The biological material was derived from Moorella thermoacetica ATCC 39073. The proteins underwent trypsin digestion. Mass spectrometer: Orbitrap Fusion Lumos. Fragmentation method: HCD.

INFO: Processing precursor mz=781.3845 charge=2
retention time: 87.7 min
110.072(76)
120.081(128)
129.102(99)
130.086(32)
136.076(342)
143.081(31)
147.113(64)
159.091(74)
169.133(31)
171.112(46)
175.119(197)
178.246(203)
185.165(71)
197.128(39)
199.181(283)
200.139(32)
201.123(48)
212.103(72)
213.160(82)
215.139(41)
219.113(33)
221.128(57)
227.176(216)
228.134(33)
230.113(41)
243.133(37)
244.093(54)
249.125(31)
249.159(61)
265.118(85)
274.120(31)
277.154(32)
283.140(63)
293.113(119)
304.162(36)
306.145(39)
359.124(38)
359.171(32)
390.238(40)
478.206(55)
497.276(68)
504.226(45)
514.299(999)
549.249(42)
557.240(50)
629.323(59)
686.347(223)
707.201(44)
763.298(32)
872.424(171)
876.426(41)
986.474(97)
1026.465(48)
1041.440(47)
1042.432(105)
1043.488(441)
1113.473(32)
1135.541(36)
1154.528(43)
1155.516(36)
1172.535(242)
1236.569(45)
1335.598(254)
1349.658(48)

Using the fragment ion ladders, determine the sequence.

Precursor m/z = 781.3845, charge = 2+, neutral mass = 1560.754 Da.

y ladder, starting at 19.018 for water plus a proton, read from the C-terminus:
y1 175.119: +156.101 = R
y2 304.162: +129.043 = E
y4 514.299: +210.137 = a gap that may be L/I + P (this step gives no order)
y5 629.323: +115.024 = D
y6 686.347: +57.024 = G
y7 872.424: +186.077 = W
y8 986.474: +114.050 = N
y9 1043.488: +57.014 = G
y10 1172.535: +129.047 = E
y11 1335.598: +163.063 = Y
From: last y ion; to: whole peptide (MH+); difference: 226.16 = a gap consistent with L/I + L/I

The b ions, taken from the N-terminus, build up from a proton (1.007):
b2 227.176: +226.169 = a gap consistent with L/I + L/I
b3 390.238: +163.062 = Y
b(n) 876.426: +486.188 = an unresolved gap

The steps fix [gap 226.169]YEGNWGD[gap 210.137]ER, where a mass stands for residues that they leave open.

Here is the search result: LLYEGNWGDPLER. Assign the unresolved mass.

- LL: calculated 226.168, observed 226.169
- PL: calculated 210.137, observed 210.137
Total: 1560.757 Da calculated, 1560.754 Da from the precursor.

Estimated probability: 0.99
Ions assigned: 136.076 = immonium Y, 159.091 = immonium W, 175.119 = y1, 199.181 = a2, 215.139 = int. LE-CO, 227.176 = b2, 243.133 = int. LE, 249.159 = int. LY-CO, 265.118 = int. YE-CO, 277.154 = int. LY, 293.113 = int. YE, 304.162 = y2, 390.238 = b3, 497.276 = y4-NH3, 514.299 = y4, 629.323 = y5, 686.347 = y6, 872.424 = y7, 876.426 = b7, 986.474 = y8, 1026.465 = y9-NH3, 1043.488 = y9, 1154.528 = y10-H2O, 1155.516 = y10-NH3, 1172.535 = y10, 1335.598 = y11